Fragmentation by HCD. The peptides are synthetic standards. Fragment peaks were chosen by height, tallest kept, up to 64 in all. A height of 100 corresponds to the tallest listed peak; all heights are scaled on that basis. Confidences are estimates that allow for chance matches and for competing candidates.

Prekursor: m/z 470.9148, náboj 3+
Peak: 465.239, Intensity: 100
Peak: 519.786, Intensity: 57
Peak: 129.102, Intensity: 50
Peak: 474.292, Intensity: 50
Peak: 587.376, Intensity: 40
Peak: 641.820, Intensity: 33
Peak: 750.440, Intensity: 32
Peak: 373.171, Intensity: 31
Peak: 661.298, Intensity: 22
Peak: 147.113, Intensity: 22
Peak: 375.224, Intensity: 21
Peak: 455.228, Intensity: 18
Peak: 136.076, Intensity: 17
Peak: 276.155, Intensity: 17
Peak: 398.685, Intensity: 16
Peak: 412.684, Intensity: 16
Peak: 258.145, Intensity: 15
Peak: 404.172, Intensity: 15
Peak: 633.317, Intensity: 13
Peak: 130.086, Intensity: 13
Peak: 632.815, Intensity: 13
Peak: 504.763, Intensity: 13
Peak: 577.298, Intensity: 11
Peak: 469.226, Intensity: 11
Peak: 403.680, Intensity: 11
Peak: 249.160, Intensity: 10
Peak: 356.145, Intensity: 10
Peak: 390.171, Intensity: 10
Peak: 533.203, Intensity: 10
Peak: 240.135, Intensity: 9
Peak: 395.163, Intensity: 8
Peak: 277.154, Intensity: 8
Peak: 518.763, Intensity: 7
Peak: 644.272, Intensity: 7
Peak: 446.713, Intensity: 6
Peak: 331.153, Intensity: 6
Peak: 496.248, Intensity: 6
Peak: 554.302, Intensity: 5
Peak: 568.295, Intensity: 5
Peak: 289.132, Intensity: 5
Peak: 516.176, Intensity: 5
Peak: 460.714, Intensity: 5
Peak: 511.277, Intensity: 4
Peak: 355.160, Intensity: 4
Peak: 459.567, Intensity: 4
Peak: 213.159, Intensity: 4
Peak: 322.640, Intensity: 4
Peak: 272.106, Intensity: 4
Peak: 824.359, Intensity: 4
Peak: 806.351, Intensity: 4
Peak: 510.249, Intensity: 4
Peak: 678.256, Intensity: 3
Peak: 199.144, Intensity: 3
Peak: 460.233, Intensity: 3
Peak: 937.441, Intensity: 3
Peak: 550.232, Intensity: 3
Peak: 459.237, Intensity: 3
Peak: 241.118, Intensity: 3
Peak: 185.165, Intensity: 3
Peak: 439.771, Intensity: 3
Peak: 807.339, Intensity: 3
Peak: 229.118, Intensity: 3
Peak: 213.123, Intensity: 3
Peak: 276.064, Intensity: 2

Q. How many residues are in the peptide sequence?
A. Peptide length = 11 residues.

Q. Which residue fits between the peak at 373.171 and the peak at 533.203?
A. A difference of 160.032 is observed; it matches cysteine (C) with carbamidomethylation, residue mass 160.031.

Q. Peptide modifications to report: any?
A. Yes. Mods: carbamidomethylation on C4.

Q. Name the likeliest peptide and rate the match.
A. KEDC(+57.02)KYIVVEK (prob. 99%)

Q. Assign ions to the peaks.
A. 129.10 [y1-18], 130.09 [y1-17], 136.08 [Y immonium], 147.11 [y1], 185.17 [int. IV-28], 199.14 [int. VV], 213.16 [int. IV], 229.12 [int. VE], 240.14 [b2-18], 241.12 [b2-17], 249.16 [int. YI-28], 258.15 [b2], 276.06 [int. DC(+57.02)], 276.16 [y2], 277.15 [int. YI], 289.13 [int. C(+57.02)K], 322.64 [b5-17^2], 331.15 [b5^2], 355.16 [b3-18], 356.15 [b3-17], 373.17 [b3], 375.22 [y3], 403.68 [b6-18^2], 404.17 [b6-17^2], 412.68 [b6^2], 439.77 [y7^2], 460.71 [b7-17^2], 465.24 [p-17^3], 469.23 [b7^2], 474.29 [y4], 510.25 [b8-17^2], 511.28 [y8-17^2], 516.18 [b4-17], 518.76 [b8^2], 519.79 [y8^2], 533.20 [b4], 568.30 [b9^2], 577.30 [y9^2], 587.38 [y5], 632.82 [b10^2], 633.32 [b10^2 iso1], 641.82 [y10^2], 644.27 [b5-17], 661.30 [b5], 750.44 [y6], 806.35 [b6-18], 807.34 [b6-17], 824.36 [b6], 937.44 [b7]